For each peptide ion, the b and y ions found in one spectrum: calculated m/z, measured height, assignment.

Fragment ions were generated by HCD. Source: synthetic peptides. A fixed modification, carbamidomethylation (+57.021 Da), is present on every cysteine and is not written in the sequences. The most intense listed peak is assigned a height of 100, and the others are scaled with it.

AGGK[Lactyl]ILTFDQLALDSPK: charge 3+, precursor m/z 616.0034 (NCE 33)
129.066 13 b(2)+
147.113 31 y(1)+
244.166 100 y(2)+
331.198 70 y(3)+
357.213 6 b(7)++
386.203 97 b(4)+
446.225 53 y(4)+
499.287 88 b(5)+
559.309 68 y(5)+
612.372 35 b(6)+
713.419 22 b(7)+
743.430 81 y(7)+
871.488 30 y(8)+
975.515 10 b(9)+
986.515 47 y(9)+
1103.573 13 b(10)+
1133.584 19 y(10)+
1234.631 6 y(11)+

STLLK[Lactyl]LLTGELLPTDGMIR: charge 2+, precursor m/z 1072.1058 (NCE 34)
175.119 21 y(1)+
189.087 5 b(2)+
288.203 3 y(2)+
302.171 23 b(3)+
415.255 15 b(4)+
419.243 2 y(3)+
476.265 100 y(4)+
591.292 4 y(5)+
615.371 12 b(5)+
692.340 3 y(6)+
728.455 6 b(6)+
789.392 73 y(7)+
841.539 1 b(7)+
902.476 22 y(8)+
942.587 1 b(8)+
1015.560 19 y(9)+
1144.603 11 y(10)+
1201.625 41 y(11)+
1302.672 49 y(12)+
1415.756 35 y(13)+
1528.840 23 y(14)+
1728.956 6 y(15)+

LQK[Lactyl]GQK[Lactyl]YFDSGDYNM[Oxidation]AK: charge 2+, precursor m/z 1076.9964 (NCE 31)
147.113 27 y(1)+
218.150 6 y(2)+
242.150 42 b(2)+
365.185 17 y(3)+
442.266 100 b(3)+
479.228 41 y(4)+
499.287 11 b(4)+
569.301 26 b(8)++
642.292 41 y(5)+
670.330 2 b(10)++
757.319 16 y(6)+
814.340 27 y(7)+
827.462 19 b(6)+
901.372 15 y(8)+
990.525 38 b(7)+
1016.399 11 y(9)+
1137.594 3 b(8)+
1163.467 29 y(10)+
1252.621 10 b(9)+
1326.531 16 y(11)+
1511.701 7 b(12)+
1526.647 13 y(12)+
1711.727 3 y(14)+

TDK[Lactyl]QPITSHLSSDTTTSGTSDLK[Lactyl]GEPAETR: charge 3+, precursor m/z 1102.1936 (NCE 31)
175.119 33 y(1)+
276.167 23 y(2)+
405.209 10 y(3)+
417.198 38 b(3)+
545.257 19 b(4)+
573.299 100 y(5)+
594.299 5 y(10)++
642.309 9 b(5)+
688.339 3 y(12)++
702.342 7 y(6)+
716.849 1 y(13)++
741.857 3 b(13)++
755.393 3 b(6)+
759.363 85 y(7)+
760.365 36 y(14)++
792.381 6 b(14)++
861.413 3 y(16)++
959.479 50 y(8)+
1072.563 14 y(9)+
1080.532 1 b(9)+
1187.590 12 y(10)+
1193.616 7 b(10)+
1274.622 20 y(11)+
1280.648 1 b(11)+
1375.670 10 y(12)+
1380.662 24 y(26)++
1432.691 2 y(13)+
1482.707 5 b(13)+
1519.724 16 y(14)+

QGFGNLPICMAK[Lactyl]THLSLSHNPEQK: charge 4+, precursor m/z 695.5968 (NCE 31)
147.113 7 y(1)+
186.087 5 b(2)+
275.171 1 y(2)+
308.158 5 y(5)++
501.267 31 y(4)+
504.220 15 b(5)+
617.304 11 b(6)+
645.333 6 y(11)++
695.857 100 y(12)++
714.357 5 b(7)+
795.915 5 y(13)++
827.441 3 b(8)+
831.434 16 y(14)++
839.401 7 y(7)+
896.954 20 y(15)++
952.485 1 y(8)+
1039.517 13 y(9)+
1140.057 12 b(20)++
1152.601 2 y(10)+
1289.660 8 y(11)+
1390.707 4 y(12)+

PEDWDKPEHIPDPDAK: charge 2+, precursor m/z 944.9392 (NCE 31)
147.113 26 y(1)+
218.150 70 y(2)+
227.103 13 b(2)+
333.177 6 y(3)+
342.130 36 b(3)+
430.230 100 y(4)+
499.217 1 b(8)++
528.209 21 b(4)+
545.257 5 y(5)+
642.309 42 y(6)+
643.236 35 b(5)+
672.815 2 b(11)++
755.393 8 y(7)+
771.331 13 b(6)+
774.378 2 y(13)++
836.368 18 b(14)++
871.886 10 b(15)++
892.452 2 y(8)+
896.413 5 y(15)++
997.426 4 b(8)+
1021.495 3 y(9)+
1118.548 43 y(10)+
1134.485 13 b(9)+
1246.643 9 y(11)+
1247.569 23 b(10)+
1344.622 1 b(11)+
1459.649 22 b(12)+
1662.776 1 y(14)+
1671.729 1 b(14)+
1742.766 1 b(15)+

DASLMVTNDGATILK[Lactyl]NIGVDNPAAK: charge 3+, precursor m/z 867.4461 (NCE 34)
147.113 9 y(1)+
187.071 17 b(2)+
218.150 8 y(2)+
274.103 30 b(3)+
386.240 49 y(4)+
387.187 21 b(4)+
500.283 25 y(5)+
518.228 19 b(5)+
615.310 21 y(6)+
617.296 8 b(6)+
714.378 12 y(7)+
771.400 100 y(8)+
884.484 23 y(9)+
998.527 49 y(10)+
1198.643 28 y(11)+
1311.727 13 y(12)+
1402.688 4 b(14)+
1525.858 6 y(14)+

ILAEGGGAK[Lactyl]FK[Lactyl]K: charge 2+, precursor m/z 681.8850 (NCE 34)
147.113 20 y(1)+
227.175 85 b(2)+
298.213 23 b(3)+
347.229 27 y(2)+
411.740 3 y(6)++
440.250 3 y(7)++
468.761 4 y(8)++
494.297 34 y(3)+
533.282 3 y(9)++
694.413 27 y(4)+
765.451 7 y(5)+
822.472 13 y(6)+
879.493 25 y(7)+
936.515 86 y(8)+
1065.557 41 y(9)+
1136.595 100 y(10)+
1249.679 11 y(11)+

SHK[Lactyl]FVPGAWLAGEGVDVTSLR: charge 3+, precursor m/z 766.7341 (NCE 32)
175.119 35 y(1)+
225.098 6 b(2)+
288.203 10 y(2)+
375.235 6 y(3)+
425.214 21 b(3)+
448.735 10 b(8)++
476.283 17 y(4)+
541.775 46 b(9)++
552.288 12 y(11)++
572.283 17 b(4)+
575.351 28 y(5)+
608.830 18 y(12)++
633.835 21 b(11)++
671.351 72 b(5)+
690.378 27 y(6)+
726.867 5 b(13)++
789.446 29 y(7)+
825.425 13 b(7)+
846.468 53 y(8)+
896.462 32 b(8)+
975.511 14 y(9)+
1032.532 100 y(10)+
1082.542 9 b(9)+
1103.569 36 y(11)+
1216.653 24 y(12)+